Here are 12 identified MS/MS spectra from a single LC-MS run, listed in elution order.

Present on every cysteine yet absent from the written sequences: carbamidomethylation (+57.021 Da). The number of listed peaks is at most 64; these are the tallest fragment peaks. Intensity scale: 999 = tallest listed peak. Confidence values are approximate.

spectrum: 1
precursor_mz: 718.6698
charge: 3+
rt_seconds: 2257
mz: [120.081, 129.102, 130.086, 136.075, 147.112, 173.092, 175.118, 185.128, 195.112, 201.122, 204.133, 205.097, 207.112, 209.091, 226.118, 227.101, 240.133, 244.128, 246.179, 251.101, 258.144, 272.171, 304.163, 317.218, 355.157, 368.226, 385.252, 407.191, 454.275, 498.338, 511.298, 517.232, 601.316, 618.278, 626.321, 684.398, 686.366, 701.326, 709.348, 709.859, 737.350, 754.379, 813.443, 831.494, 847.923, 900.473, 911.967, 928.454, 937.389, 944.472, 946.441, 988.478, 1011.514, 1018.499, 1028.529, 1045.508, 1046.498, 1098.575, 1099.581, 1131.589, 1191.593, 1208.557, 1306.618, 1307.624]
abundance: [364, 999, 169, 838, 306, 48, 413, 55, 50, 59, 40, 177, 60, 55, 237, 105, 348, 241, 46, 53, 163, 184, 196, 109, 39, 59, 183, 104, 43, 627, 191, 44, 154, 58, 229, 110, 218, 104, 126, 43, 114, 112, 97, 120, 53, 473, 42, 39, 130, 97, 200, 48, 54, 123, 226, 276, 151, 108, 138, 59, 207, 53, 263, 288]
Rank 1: GSLASDKDTAYGSFQN[Deamidated]GHGIK, firm, 99%
PTMs: deamidation on N16 | Elemental formula: C92H140N26O34 | Bonds covered: 10 of 20 | Protein match: Dedicator of cytokinesis protein 11 (Dock11, A2AF47)
Marked peaks:
ion	m/z
immonium F	120.081
y1-H2O	129.102
y1-NH3	130.086
immonium Y	136.075
y1	147.112
b3-H2O	240.133
b3	258.144
y3	317.218
y4	454.275
y5	511.298
b13-H2O 2+	618.278
y6	626.321
y7-NH3	737.350
y7	754.379
b10	946.441
y9	988.478
y10	1045.508
y11	1208.557

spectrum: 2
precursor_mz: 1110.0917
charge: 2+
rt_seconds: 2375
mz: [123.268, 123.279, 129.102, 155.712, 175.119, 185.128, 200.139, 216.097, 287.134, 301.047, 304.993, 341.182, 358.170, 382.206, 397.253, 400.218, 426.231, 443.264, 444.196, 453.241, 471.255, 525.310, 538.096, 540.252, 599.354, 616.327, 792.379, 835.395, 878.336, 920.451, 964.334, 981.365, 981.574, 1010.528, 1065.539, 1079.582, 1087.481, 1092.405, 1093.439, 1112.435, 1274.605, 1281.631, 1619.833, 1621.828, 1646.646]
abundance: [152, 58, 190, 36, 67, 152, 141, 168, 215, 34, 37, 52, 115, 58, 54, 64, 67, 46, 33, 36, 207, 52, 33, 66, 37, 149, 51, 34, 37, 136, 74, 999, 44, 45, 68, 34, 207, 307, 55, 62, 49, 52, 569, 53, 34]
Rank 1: LASQAKPAAVAAENEEIGAHIK as its M+1 isotope, good, 90%
PTMs: none | Elemental formula: C96H160N28O32 | Bonds covered: 8 of 21 | Protein match: Talin-1 (Tln1, P26039)
Marked peaks:
ion	m/z
y1-H2O	129.102
b2	185.128
int(ASQ)	287.134
int(ASQA)	358.170
b4-H2O	382.206
y3	397.253
b4	400.218
b5-H2O	453.241
b5	471.255
y5	525.310
b6	599.354
y9	1010.528
y12	1281.631
y16	1619.833

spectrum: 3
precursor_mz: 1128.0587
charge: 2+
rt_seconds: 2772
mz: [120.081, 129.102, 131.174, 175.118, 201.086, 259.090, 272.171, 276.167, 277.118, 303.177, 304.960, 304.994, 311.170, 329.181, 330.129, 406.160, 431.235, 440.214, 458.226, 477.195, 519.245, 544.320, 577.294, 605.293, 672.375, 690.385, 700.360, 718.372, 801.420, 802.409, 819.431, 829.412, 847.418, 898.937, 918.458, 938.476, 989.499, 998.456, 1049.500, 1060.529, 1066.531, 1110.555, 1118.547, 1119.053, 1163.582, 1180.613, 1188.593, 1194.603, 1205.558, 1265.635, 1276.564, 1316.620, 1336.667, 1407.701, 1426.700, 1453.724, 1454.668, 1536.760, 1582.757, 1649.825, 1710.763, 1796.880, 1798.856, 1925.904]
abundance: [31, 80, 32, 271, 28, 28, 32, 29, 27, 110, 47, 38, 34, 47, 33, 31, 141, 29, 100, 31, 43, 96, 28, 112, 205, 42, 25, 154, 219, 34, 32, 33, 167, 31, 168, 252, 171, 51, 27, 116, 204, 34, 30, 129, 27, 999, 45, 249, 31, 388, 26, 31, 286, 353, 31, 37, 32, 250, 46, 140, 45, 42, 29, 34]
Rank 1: KAEEFLEAAAQQHEQLQQR as its M+1 isotope, firm, 99%
PTMs: none | Elemental formula: C96H152N30O33 | Bonds covered: 16 of 18 | Protein match: Synaptonemal complex central element protein 1 (Syce1, Q9D495)
Marked peaks:
ion	m/z
immonium F	120.081
y1	175.118
int(AE)	201.086
int(EE)	259.090
int(EF)	277.118
y2	303.177
b3-H2O	311.170
b3	329.181
int(AEE)	330.129
int(EEF)	406.160
y3	431.235
b4-H2O	440.214
b4	458.226
int(AEEF)	477.195
int(EEFL)	519.245
y4	544.320
a5	577.294
b5	605.293
y5	672.375
a6	690.385
b6-H2O	700.360
b6	718.372
y6	801.420
b7-H2O	829.412
b7	847.418
b8	918.458
y7	938.476
b9	989.499
y8-NH3	1049.500
b10	1060.529
y8	1066.531
precursor-H2O 2+	1118.547
precursor-NH3 2+	1119.053
b11	1188.593
y9	1194.603
y10	1265.635
y11	1336.667
y12	1407.701
b13	1453.724
y13	1536.760
b14	1582.757
y14	1649.825
y15	1796.880

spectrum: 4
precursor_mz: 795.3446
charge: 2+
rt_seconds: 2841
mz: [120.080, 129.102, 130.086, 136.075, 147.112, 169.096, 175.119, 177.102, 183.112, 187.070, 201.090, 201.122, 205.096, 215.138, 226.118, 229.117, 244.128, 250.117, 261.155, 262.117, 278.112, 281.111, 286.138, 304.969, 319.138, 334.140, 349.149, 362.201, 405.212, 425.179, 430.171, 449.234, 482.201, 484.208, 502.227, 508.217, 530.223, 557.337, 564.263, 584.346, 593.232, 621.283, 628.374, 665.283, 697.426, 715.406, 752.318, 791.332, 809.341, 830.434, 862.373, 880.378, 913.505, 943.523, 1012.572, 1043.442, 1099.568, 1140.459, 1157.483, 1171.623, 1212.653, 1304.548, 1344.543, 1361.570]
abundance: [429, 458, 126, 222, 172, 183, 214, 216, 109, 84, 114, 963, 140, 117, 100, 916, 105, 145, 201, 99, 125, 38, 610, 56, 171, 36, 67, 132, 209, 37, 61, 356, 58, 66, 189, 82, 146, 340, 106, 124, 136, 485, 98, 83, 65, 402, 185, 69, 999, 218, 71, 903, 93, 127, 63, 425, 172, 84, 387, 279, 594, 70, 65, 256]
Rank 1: VEGFNYAGMGN[Deamidated]STNK, firm, 99%
PTMs: deamidation on N11 | Elemental formula: C67H100N18O25S | Bonds covered: 13 of 14 | Protein match: ATP-dependent RNA helicase A (Dhx9, O70133)
Marked peaks:
ion	m/z
immonium F	120.080
y1-H2O	129.102
y1-NH3	130.086
immonium Y	136.075
y1	147.112
int(GF-CO)	177.102
int(EG)	187.070
a2	201.122
int(GF)	205.096
b2	229.117
y2-NH3	244.128
int(NY-CO)	250.117
y2	261.155
int(FN)	262.117
int(NY)	278.112
b3	286.138
int(GFN)	319.138
int(EGF)	334.140
int(NYA)	349.149
y3	362.201
int(FNY)	425.179
y4	449.234
int(GFNY)	482.201
b5-NH3	530.223
y5	564.263
y6	621.283
y7	752.318
y8-H2O	791.332
y8	809.341
y9-H2O	862.373
y9	880.378
y10	1043.442
y11-NH3	1140.459
y11	1157.483
y12	1304.548
y13-NH3	1344.543
y13	1361.570

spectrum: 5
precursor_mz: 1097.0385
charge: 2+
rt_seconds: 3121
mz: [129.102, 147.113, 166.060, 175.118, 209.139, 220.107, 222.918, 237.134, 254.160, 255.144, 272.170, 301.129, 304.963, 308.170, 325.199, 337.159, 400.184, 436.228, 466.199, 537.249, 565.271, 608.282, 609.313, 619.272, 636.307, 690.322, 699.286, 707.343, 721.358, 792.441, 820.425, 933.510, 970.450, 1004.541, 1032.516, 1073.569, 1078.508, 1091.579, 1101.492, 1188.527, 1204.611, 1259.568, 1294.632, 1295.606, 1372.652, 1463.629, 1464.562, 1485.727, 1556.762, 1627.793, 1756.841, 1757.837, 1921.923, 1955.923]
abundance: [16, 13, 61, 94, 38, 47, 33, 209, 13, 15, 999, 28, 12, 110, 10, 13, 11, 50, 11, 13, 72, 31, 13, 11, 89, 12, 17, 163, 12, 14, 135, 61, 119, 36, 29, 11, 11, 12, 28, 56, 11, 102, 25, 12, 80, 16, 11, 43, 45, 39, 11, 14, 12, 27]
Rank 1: VHAQEAAIIASMPGAQETDPR as its M+1 isotope, firm, 99%
PTMs: none | Elemental formula: C92H150N28O32S | Bonds covered: 13 of 20 | Protein match: Processing of 1, ribonuclease P/MRP family, (S. cerevisiae) (Pop1, Q8K205)
Marked peaks:
ion	m/z
y1	175.118
a2	209.139
b2	237.134
y2-H2O	254.160
y2-NH3	255.144
y2	272.170
b3	308.170
int(HAQ)	337.159
b4	436.228
int(HAQE)	466.199
b5	565.271
b6	636.307
b7-NH3	690.322
b7	707.343
b8	820.425
b9	933.510
y9	970.450
b10	1004.541
b11-H2O	1073.569
b11	1091.579
y10	1101.492
y11	1188.527
b12-H2O	1204.611
y12	1259.568
y13	1372.652
y14	1485.727
y15	1556.762
y16	1627.793
y17	1756.841
y17 iso1	1757.837
y19	1955.923

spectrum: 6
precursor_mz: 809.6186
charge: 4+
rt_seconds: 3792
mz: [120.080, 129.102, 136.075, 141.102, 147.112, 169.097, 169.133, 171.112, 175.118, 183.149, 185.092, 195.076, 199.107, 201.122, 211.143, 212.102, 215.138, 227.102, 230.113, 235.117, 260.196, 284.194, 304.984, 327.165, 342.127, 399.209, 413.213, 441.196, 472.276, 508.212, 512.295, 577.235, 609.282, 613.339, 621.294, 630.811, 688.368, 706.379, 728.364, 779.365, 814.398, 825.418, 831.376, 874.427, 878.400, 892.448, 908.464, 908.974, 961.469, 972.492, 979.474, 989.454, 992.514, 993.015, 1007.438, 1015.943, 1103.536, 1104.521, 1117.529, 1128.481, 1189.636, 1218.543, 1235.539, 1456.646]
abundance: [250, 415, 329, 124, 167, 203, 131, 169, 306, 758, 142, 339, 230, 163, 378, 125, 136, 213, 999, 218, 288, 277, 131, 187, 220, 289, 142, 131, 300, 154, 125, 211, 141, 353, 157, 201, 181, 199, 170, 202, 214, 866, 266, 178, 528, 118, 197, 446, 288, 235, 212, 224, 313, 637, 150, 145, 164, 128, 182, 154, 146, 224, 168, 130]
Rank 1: ASDPHLGTLSPEDSELETHDMFPDTIHSR as its M+1 isotope, firm, 99%
PTMs: none | Elemental formula: C137H208N38O51S | Bonds covered: 15 of 28 | Protein match: Mitogen-activated protein kinase kinase kinase kinase 2 (Map4k2, Q61161)
Marked peaks:
ion	m/z
immonium F	120.080
y1	175.118
int(PED)	342.127
y3	399.209
y7 2+	413.213
b5	508.212
y4	512.295
y5	613.339
b6	621.294
y6	728.364
b8	779.365
y7	825.418
b9-H2O	874.427
b9	892.448
b10-H2O	961.469
y8	972.492
b10	979.474
y9	1103.536
y19 2+	1128.481
y10	1218.543
y12	1456.646

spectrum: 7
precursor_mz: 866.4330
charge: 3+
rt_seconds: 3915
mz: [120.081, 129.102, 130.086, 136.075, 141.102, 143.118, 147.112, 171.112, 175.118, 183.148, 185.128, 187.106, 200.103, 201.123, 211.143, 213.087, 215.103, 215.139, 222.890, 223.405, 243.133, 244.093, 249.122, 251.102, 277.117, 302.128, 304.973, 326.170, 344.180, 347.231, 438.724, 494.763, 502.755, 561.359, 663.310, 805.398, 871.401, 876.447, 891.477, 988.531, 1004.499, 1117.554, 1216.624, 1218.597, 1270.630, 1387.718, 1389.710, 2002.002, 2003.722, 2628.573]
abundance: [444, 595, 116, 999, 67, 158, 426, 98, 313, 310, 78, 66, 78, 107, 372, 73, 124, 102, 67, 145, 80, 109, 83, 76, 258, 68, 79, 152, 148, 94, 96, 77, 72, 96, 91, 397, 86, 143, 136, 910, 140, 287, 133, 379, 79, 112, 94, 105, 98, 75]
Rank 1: GIYKDDIAQVDYVEPSQN[Deamidated]TISLK, good, 95%
PTMs: deamidation on N18 | Elemental formula: C115H181N27O41 | Bonds covered: 13 of 22 | Protein match: Transcription elongation factor SPT5 (Supt5h, O55201)
Marked peaks:
ion	m/z
y1-H2O	129.102
y1-NH3	130.086
immonium Y	136.075
a2	143.118
y1	147.112
b2	171.112
int(IA)	185.128
int(VD-CO)	187.106
int(AQ)	200.103
int(IS)	201.123
int(VD)	215.103
int(TI)	215.139
int(QN[Deamidated])	244.093
int(VEP)	326.170
y3	347.231
b8 2+	438.724
y9 2+	494.763
b9 2+	502.755
y5	561.359
b7	805.398
b8	876.447
y8	891.477
y9	988.531
b9	1004.499
y10	1117.554
y11	1216.624
b11	1218.597
y22 2+	1270.630

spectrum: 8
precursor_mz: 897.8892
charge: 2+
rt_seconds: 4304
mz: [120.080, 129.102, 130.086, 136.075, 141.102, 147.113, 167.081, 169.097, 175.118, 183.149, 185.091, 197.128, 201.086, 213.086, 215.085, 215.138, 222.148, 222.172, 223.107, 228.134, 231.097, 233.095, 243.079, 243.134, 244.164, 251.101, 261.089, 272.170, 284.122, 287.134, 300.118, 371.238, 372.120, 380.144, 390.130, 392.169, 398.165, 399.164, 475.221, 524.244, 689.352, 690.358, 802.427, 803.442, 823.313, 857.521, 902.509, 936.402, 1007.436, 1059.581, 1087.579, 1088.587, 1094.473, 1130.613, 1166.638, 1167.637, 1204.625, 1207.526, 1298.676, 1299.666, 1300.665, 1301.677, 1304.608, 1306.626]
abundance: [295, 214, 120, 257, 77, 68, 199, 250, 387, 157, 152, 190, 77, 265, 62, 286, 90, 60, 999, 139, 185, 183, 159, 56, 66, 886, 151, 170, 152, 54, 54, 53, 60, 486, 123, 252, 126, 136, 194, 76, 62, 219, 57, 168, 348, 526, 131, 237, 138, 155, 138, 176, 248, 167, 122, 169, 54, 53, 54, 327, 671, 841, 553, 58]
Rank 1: EMETPLSALGMQN[Deamidated]GCR, firm, 98%
PTMs: deamidation on N13 | Elemental formula: C71H119N21O27S3 | Bonds covered: 9 of 15 | Protein match: BAG family molecular chaperone regulator 1 (Bag1, Q60739)
Marked peaks:
ion	m/z
y1	175.118
a2	233.095
b2-H2O	243.079
b2	261.089
b3-H2O	372.120
b3	390.130
y3	392.169
y7	823.313
y8	936.402
y9	1007.436
y10	1094.473
y12	1304.608

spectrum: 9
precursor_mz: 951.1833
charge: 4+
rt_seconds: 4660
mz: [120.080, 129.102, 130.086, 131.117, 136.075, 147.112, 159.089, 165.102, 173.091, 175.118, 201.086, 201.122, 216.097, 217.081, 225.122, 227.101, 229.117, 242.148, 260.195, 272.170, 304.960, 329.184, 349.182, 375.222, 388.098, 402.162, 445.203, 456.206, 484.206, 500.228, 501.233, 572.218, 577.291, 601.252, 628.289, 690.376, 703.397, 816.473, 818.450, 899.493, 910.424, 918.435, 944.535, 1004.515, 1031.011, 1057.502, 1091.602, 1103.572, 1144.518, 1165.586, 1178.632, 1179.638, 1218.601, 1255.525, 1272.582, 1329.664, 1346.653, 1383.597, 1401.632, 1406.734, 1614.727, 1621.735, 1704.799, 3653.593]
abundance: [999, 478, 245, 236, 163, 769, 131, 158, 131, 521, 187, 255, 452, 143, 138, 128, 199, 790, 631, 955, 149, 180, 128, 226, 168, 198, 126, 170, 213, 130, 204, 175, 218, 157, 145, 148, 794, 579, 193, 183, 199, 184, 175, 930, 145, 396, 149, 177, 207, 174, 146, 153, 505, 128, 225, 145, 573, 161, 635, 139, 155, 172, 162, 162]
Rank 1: LQSASGTDAQGMASEHSSMESSDVDLSFQLSQLDLK as its M+2 isotope, good, 90%
PTMs: none | Elemental formula: C156H251N43O63S2 | Bonds covered: 11 of 35 | Protein match: ATPase family gene 2 protein homolog A (Afg2a, Q3UMC0)
Marked peaks:
ion	m/z
immonium F	120.080
y1-H2O	129.102
y1-NH3	130.086
y1	147.112
int(ASG)	216.097
b2-NH3	225.122
b2	242.148
y2	260.195
b3	329.184
y3	375.222
b7-NH3	628.289
y6	703.397
y7	816.473
y8	944.535
y9	1091.602
y10	1178.632
y10 iso1	1179.638
y12	1406.734
b35	3653.593

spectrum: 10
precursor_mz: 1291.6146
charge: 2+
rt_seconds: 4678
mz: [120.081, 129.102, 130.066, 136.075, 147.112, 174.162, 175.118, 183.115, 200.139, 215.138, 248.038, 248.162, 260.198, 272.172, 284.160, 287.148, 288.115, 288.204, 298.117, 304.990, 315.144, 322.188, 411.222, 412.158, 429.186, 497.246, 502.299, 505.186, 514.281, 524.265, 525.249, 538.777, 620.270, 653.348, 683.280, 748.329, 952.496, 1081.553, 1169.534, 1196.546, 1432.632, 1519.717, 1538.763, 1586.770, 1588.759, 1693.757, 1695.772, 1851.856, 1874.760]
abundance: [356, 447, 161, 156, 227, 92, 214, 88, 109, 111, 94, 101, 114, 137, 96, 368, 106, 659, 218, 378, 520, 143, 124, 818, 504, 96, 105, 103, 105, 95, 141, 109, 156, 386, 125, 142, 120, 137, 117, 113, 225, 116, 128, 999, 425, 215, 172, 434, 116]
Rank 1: QWNLTSPSEETLNEGEILEYTK as its M+1 isotope, good, 90%
PTMs: none | Elemental formula: C113H173N27O42 | Bonds covered: 8 of 21 | Protein match: Calmodulin-regulated spectrin-associated protein 2 (Camsap2, Q8C1B1)
Marked peaks:
ion	m/z
y1-H2O	129.102
immonium Y	136.075
y1	147.112
y2	248.162
a2	287.148
b2-NH3	298.117
b2	315.144
y3	411.222
b3-NH3	412.158
b3	429.186
b4-H2O	524.265
b4-NH3	525.249
y5	653.348
y8	952.496
y13	1538.763

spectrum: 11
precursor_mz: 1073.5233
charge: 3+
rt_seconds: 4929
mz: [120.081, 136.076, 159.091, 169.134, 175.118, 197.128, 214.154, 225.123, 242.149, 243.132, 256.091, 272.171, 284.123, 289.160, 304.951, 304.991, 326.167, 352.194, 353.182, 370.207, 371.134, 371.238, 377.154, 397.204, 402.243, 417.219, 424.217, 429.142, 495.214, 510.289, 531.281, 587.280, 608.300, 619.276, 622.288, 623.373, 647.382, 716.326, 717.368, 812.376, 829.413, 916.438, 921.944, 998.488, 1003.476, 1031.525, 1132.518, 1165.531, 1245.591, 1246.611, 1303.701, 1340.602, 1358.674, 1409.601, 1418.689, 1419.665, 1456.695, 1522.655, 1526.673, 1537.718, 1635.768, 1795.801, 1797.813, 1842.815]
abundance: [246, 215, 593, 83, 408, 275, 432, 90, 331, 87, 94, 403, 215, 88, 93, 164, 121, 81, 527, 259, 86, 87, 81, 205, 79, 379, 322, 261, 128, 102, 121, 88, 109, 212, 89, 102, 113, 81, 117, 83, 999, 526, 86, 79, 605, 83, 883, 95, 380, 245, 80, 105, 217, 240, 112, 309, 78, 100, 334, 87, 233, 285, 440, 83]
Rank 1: QLQAYEVEYHVLQEELIESSPLSDNQR as its M+1 isotope, good, 90%
PTMs: none | Elemental formula: C140H217N37O50 | Bonds covered: 11 of 26 | Protein match: TBC1 domain family member 1 (Tbc1d1, Q60949)
Marked peaks:
ion	m/z
immonium Y	136.076
y1	175.118
a2	214.154
b2-NH3	225.123
b2	242.149
int(EL)	243.132
b3-H2O	352.194
b3-NH3	353.182
b3	370.207
y3	417.219
b4-NH3	424.217
b5-NH3	587.280
y5	619.276
b10-H2O 2+	622.288
b6-NH3	716.326
y7	829.413
y8	916.438
y9	1003.476
y10	1132.518
y11	1245.591
y12	1358.674
b12-NH3	1456.695

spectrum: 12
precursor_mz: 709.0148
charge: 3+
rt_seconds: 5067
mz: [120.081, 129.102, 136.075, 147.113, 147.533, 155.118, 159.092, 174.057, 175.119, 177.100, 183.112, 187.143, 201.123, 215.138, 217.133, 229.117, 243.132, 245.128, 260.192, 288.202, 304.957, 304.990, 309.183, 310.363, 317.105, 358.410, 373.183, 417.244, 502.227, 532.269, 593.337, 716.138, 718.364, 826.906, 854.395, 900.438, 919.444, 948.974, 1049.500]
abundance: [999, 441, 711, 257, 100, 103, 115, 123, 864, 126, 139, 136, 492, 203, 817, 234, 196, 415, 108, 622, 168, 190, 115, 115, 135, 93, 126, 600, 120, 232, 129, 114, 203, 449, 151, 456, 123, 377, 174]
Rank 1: LDPFQELVLESNSVDELR with a sodium ion in place of a proton (+21.982 Da); the site is not settled, good, 90%
Protein match: Ubiquitin carboxyl-terminal hydrolase 47 (Usp47, Q8BY87)
Marked peaks:
ion	m/z
immonium F	120.081
y1	175.119
a2	201.123
int(LE-CO)	215.138
int(PF-CO)	217.133
b2	229.117
int(LE)	243.132
int(PF)	245.128
y2	288.202
int(PFQ)	373.183
y3	417.244
y4	532.269
y6	718.364
y14 2+	826.906
y15 2+	900.438
y8	919.444
y16 2+	948.974

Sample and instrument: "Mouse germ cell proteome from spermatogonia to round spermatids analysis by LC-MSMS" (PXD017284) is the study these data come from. The sample comes from Mus musculus. Recorded for this sample: material: male germ cells; fraction: fraction 1. Digestion: trypsin. Instrument: Q Exactive HF; fragmentation: HCD.